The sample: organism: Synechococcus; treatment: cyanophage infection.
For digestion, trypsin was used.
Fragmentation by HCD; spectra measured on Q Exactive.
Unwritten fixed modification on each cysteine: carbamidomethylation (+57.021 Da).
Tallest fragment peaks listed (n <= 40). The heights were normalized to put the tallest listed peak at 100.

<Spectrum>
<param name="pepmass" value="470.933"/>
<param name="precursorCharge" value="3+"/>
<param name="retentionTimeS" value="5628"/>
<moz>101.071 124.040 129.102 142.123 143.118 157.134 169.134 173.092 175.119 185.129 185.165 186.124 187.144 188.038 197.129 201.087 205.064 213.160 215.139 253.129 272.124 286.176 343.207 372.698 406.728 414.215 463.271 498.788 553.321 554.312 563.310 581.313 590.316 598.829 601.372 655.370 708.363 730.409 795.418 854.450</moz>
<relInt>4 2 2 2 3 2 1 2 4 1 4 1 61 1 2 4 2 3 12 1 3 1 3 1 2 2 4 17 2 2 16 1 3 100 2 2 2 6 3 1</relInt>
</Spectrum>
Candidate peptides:
1. TIAEAINQARPAR (confidence 0.99)
Molecular formula: C59H103N21O19
Explained intensity: 86%
Backbone bonds with an ion: 8 of 12
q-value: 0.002
Precursor neutral mass: 1409.777 Da
Fragment annotation:
y11^2: 598.829
a2: 187.144
y9^2: 498.788
y10^2: 563.310
b2: 215.139
Q immonium: 101.071
y1: 175.119
AE internal: 201.087
y8^2: 463.271
AEA internal: 272.124
y3: 343.207
y7-NH3: 795.418
y11-NH3^2: 590.316
y12^2: 655.370
y7^2: 406.728
y5-NH3: 553.321
IA-CO internal: 157.134
b2-H2O: 197.129
AE-CO internal: 173.092
b3: 286.176
IA internal: 185.129